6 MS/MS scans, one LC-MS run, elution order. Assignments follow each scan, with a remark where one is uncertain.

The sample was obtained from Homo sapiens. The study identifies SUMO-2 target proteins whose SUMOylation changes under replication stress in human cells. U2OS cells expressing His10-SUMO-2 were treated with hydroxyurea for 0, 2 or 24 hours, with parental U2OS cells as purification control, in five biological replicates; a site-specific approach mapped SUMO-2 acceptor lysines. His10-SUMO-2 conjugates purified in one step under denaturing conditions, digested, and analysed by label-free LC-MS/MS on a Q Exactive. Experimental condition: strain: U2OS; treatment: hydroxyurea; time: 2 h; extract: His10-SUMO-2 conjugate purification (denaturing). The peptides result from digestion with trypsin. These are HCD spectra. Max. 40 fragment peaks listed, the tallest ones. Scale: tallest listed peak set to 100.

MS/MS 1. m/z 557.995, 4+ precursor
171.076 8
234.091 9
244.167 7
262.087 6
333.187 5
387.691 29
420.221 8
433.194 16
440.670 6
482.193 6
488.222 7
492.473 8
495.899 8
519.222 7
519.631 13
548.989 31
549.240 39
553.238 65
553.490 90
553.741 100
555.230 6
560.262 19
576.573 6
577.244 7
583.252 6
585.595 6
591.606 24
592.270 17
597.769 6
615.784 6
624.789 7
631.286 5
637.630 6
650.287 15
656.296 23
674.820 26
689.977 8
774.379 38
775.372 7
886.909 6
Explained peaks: 333.187 -> y3 +TGR, 420.221 -> y4 +S, 774.379 -> y7 +PQE, 387.691 -> y7(2+), 560.262 -> y10(2+) +C(cam)GK, 674.820 -> y12(2+) +TQ, 495.899 -> y13(3+) +H, 886.909 -> y16(2+) +SAE, 591.606 -> y16(3+), 656.296 -> y18(3+) +GH, 492.473 -> y18(4+), 689.977 -> y19(3+) +T, 262.087 -> b2 +C(cam)T, 440.670 -> b8(2+), 555.230 -> b10(2+) +TQ, 615.784 -> y11-NH3(2+), 482.193 -> b9-H2O(2+), 234.091 -> a2, 553.238 -> prec-H2O(4+), 553.490 -> prec-NH3(4+), 553.741 -> prec-NH3(4+) iso1
Interpretation: C(cam)TGHSAEHTQC(cam)GKPQESTGR as its M+1 isotope (highly likely, 90%)
PTMs: carbamidomethylation on C1 and carbamidomethylation on C11 | Matched intensity: 70% | From protein: BRCA1-A complex subunit RAP80 (UIMC1, Q96RL1) | Measured neutral mass: 2227.951 Da (M+1 peak)

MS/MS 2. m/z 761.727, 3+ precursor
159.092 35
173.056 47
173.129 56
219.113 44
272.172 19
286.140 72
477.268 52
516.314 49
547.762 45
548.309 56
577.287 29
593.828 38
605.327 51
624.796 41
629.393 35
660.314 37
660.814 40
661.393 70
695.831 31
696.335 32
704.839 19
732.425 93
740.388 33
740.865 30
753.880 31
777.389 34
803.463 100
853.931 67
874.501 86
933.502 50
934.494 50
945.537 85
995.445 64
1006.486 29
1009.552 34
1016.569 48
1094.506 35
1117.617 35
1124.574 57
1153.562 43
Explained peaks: 477.268 -> y5, 548.309 -> y6 +A, 661.393 -> y7 +L, 732.425 -> y8 +A, 803.463 -> y9 +A, 874.501 -> y10 +A, 945.537 -> y11 +A, 1016.569 -> y12 +A, 1117.617 -> y13 +T, 995.445 -> b9, 1094.506 -> b10 +V, 547.762 -> b10(2+), 704.839 -> b14(2+), 624.796 -> b12-H2O(2+), 660.314 -> b13-H2O(2+), 660.814 -> b13-NH3(2+), 695.831 -> b14-H2O(2+), 696.335 -> b14-H2O(2+) iso1
Interpretation: VEHEISEGNVATAAAAALASAATK as its M+1 isotope (highly likely, 90%)
PTMs: none | Matched intensity: 51% | From protein: SWI/SNF complex subunit SMARCC1 (SMARCC1, Q92922) | Measured neutral mass: 2282.159 Da (M+1 peak)

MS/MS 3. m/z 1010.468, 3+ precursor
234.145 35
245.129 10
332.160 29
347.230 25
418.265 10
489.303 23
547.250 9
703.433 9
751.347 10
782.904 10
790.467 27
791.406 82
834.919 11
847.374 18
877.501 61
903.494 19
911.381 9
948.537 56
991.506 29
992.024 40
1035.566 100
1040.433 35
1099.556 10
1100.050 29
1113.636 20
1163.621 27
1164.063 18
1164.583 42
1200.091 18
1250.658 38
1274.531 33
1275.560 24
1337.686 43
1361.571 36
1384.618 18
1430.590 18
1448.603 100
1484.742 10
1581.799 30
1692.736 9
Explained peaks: 234.145 -> y2 +SK, 347.230 -> y3 +L, 418.265 -> y4 +A, 489.303 -> y5 +A, 703.433 -> y7 +TL, 790.467 -> y8 +S, 877.501 -> y9 +S, 948.537 -> y10 +A, 1035.566 -> y11 +S, 1163.621 -> y12 +Q, 1250.658 -> y13 +S, 1337.686 -> y14 +S, 1484.742 -> y15 +F, 1581.799 -> y16 +P, 791.406 -> y16(2+), 834.919 -> y17(2+) +S, 911.381 -> b7, 1040.433 -> b8 +E, 1274.531 -> b10 +SF, 1361.571 -> b11 +S, 1448.603 -> b12 +S, 1692.736 -> b14 +PF, 782.904 -> y16-NH3(2+), 1430.590 -> b12-H2O, 245.129 -> int PF, 332.160 -> int SPF, 547.250 -> int PFSSQ
Interpretation: TEETM(ox)RFESFSSPFSSQSASSTLAALSK (highly likely, 90%)
PTMs: oxidation on M5 | Matched intensity: 75% | From protein: Zinc finger protein 827 (ZNF827, Q17R98) | Measured neutral mass: 3028.382 Da

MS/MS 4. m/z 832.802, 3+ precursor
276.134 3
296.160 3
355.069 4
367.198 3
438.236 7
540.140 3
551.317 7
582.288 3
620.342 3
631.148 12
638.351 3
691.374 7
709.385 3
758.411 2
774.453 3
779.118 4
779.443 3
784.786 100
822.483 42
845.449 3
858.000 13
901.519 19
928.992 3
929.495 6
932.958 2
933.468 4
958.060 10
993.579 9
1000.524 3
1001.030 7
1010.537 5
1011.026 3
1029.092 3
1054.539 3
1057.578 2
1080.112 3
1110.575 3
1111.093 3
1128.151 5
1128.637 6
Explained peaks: 822.483 -> y16(2+), 858.000 -> y17(2+) +A, 901.519 -> y18(2+) +S, 958.060 -> y19(2+) +L, 993.579 -> y20(2+) +A, 1029.092 -> y21(2+) +A, 1128.151 -> y23(2+) +PT, 784.786 -> y24(3+) +P, 582.288 -> b6, 296.160 -> int PPT, 367.198 -> int PPTA, 438.236 -> int PPTAA, 551.317 -> int PPTAAL
Interpretation: (carb)-TPPTAALSAPPPLISTLGGRPVSPR (highly likely, 90%)
PTMs: carbamylation on the N-terminus | Matched intensity: 68% | From protein: Autism susceptibility gene 2 protein (AUTS2, Q8WXX7) | Measured neutral mass: 2495.384 Da

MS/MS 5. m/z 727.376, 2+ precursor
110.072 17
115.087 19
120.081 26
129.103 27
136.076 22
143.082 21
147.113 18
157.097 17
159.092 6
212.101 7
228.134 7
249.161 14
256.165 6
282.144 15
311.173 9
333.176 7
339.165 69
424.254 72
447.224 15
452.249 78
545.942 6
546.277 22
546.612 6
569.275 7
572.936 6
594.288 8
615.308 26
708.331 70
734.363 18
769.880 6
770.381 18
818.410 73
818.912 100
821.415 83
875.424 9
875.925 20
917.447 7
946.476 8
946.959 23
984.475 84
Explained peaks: 147.113 -> y1 +K, 333.176 -> y3 +AD, 447.224 -> y4 +N, 594.288 -> y5 +F, 708.331 -> y6 +N, 821.415 -> y7 +I, 984.475 -> y8 +Y, 129.103 -> y1-H2O, 569.275 -> y10-NH3(2+), 282.144 -> b3-NH3, 339.165 -> b4-NH3, 452.249 -> b5-NH3, 615.308 -> b6-NH3, 228.134 -> int IN, 120.081 -> immonium F, 136.076 -> immonium Y
Interpretation: QLGGLYINFNADK as its M+1 isotope (more likely than not, 70%) or Q(deam)LGGLYINFNADK (less likely, 20%)
From protein: Deoxynucleotidyltransferase terminal-interacting protein 2 (DNTTIP2, Q5QJE6) | Measured neutral mass: 1452.737 Da (M+1 peak)

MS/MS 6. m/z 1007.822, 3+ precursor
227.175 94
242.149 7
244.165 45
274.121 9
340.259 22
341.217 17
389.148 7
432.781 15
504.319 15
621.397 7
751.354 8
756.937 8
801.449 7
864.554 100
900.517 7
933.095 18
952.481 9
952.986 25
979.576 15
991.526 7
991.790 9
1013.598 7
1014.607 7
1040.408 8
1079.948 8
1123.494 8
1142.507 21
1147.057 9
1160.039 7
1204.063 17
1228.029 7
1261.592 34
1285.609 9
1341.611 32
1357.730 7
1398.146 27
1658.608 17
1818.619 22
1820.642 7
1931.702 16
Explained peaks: 244.165 -> y2 +PK, 864.554 -> y8, 432.781 -> y8(2+), 979.576 -> y9 +D, 952.481 -> y16(2+), 1204.063 -> y20(2+), 1261.592 -> y21(2+) +D, 1341.611 -> y22(2+) +C(cam), 1398.146 -> y23(2+) +L, 227.175 -> b2 +LL, 340.259 -> b3 +L, 274.121 -> int LC(cam), 389.148 -> int LC(cam)D, 621.397 -> int PPLLTV
Interpretation: LLLC(cam)DDC(cam)DISYHTYC(cam)LDPPLLTVPK (highly likely, 90%)
PTMs: carbamidomethylation on C4, carbamidomethylation on C7 and carbamidomethylation on C15 | Matched intensity: 60% | From protein: Histone-lysine N-methyltransferase 2D (KMT2D, O14686) | Measured neutral mass: 3020.444 Da